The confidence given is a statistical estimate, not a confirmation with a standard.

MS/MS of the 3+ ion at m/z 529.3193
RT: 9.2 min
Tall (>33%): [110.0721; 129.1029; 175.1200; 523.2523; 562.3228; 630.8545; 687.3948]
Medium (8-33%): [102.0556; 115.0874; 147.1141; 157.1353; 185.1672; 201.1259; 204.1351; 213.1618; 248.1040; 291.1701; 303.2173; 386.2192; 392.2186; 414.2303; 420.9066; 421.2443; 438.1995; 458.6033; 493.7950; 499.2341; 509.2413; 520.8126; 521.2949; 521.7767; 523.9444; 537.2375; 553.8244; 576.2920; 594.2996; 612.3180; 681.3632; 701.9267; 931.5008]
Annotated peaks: y(1) +R (175.12), y(9) 2+ (493.80), y(10) 2+ +H (562.32), y(11) 2+ +H (630.85), y(11) 3+ (420.91), y(12) 3+ +I (458.60), b(2) +IV (213.16), b(6) (687.39), b(8)-H2O 2+ (414.23), a(2) (185.17), H immonium (110.07), y(11) 3+ M+1 (421.24)
Candidates:
1. IVIHHSASPTVLRR (0.90)
Modifications: none
Molecular formula: C70H120N24O18
Theoretical neutral mass: 1584.9212 Da
Precursor error: +9.3 ppm
Intensity explained: 45%
Cleavages seen: 6 of 13
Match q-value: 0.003
Source protein: Animal peptidoglycan recognition proteins homologous to Bacteriophage T3 lysozyme (DEACI_2075, A0A8S0VYL6)
Residues: 6-19
Organism: Acididesulfobacillus acetoxydans
Neutral mass: 1584.936 Da
Order taken from the database: I1-V2, A7-R13

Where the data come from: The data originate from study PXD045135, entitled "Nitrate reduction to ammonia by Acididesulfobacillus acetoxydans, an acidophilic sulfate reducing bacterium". The sample derives from Acididesulfobacillus acetoxydans. The sample: strain: DSM 29876; material: cells; medium: anoxic basal medium with glycerol and yeast extract; time: mid-exponential phase; treatment: sulfate as electron acceptor (20 mM sulfate). Cleaved with trypsin. For these measurements the instrument was Orbitrap Exploris 480 and fragmentation was done by HCD.